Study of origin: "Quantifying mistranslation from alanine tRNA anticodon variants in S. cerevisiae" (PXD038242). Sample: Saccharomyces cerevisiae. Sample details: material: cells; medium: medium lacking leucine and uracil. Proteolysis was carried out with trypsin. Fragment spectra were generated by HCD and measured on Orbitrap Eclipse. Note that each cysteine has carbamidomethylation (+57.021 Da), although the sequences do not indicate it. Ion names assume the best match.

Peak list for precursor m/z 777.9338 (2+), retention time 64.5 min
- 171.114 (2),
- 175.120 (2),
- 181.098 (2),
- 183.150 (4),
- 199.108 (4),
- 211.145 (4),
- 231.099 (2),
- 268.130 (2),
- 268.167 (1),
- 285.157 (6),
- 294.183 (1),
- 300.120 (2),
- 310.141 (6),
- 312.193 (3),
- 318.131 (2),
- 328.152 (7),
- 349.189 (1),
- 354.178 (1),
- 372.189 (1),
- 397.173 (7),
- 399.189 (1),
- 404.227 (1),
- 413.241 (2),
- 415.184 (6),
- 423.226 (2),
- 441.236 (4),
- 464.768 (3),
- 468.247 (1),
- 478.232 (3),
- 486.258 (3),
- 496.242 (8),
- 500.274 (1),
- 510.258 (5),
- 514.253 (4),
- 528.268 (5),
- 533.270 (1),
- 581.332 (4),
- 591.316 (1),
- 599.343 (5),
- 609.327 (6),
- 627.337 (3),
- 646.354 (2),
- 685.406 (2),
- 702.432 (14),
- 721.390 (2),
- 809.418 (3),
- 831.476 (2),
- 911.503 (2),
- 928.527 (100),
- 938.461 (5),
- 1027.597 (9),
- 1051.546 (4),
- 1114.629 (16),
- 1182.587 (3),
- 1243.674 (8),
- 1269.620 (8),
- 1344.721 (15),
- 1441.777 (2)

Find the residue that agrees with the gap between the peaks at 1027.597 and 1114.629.
The two peaks differ by 87.032; this matches serine (S), residue mass 87.032.

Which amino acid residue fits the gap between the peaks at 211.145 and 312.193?
The gap equals 101.048 and corresponds to threonine (T), which has a residue mass of 101.048.

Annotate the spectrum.
928.527	y7+
1114.629	y9+
1344.721	y11+
702.432	y5+
1027.597	y8+
1243.674	y10+
328.152	PTE internal
415.184	PTES internal
310.141	PTE-H2O internal
609.327	b6-H2O+
510.258	b5-H2O+
599.343	a6+
528.268	b5+
441.236	b4+
199.108	PT internal
183.150	a2+
211.145	b2+
514.253	PTESV internal
627.337	b6+
464.768	y7++
312.193	b3+
831.476	y6+
175.120	y1+
423.226	b4-H2O+
300.120	TES-H2O internal
721.390	y12++
911.503	y7-NH3+
181.098	PT-H2O internal
1441.777	y12+
171.114	PT-CO internal
231.099	TE internal
413.241	a4+
685.406	y5-NH3+
318.131	TES internal
268.167	PK(ac) internal
500.274	a5+
294.183	b3-H2O+

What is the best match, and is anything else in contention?
LPTESVPEPK(ac)LFR
Chance of being right: 99%

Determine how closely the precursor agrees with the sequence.
The computed m/z is 777.9299; the error is therefore +5.0 ppm.

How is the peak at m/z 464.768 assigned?
Ion y7++ is the peak at m/z 464.768: the last 7 residues (PEPKLFR), charge 2+.